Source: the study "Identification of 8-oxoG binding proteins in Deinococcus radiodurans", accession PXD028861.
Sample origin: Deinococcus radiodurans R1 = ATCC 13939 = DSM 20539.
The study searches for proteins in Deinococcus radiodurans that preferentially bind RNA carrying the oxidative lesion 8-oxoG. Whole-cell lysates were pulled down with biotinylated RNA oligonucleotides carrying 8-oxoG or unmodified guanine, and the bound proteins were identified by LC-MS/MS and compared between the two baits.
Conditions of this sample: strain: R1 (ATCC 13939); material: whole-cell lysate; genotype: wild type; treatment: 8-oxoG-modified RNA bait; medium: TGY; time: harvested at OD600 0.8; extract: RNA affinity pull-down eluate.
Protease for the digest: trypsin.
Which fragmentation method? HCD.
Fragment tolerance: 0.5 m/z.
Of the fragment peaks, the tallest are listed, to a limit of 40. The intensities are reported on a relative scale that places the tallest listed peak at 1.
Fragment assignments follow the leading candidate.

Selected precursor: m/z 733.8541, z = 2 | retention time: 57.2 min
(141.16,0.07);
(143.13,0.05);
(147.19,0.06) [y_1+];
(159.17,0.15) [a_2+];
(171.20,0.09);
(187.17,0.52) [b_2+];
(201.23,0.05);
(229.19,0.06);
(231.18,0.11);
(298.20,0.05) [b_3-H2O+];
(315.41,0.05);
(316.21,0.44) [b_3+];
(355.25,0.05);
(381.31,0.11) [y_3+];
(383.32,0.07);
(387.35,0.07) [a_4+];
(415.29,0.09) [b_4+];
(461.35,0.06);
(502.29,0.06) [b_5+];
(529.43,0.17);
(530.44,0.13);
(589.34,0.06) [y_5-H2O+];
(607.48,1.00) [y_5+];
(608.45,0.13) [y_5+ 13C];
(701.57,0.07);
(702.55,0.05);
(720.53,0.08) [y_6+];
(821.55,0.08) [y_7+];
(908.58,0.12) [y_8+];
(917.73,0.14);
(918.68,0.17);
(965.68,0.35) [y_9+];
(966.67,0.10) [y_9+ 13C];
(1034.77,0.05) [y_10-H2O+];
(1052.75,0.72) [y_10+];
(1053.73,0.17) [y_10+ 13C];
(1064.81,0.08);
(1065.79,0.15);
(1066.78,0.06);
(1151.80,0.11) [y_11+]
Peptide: GEEVSGSTIPESFK
Est. probability: 99%
Modified residues: none
Molecular formula: C63H99N15O25
Precursor error: -0.0 ppm
Cleavages seen: 10 of 13
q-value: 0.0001
Source protein: DNA-directed RNA polymerase subunit beta (rpoB, Q9RVV9)
Observed mass: 1465.694 Da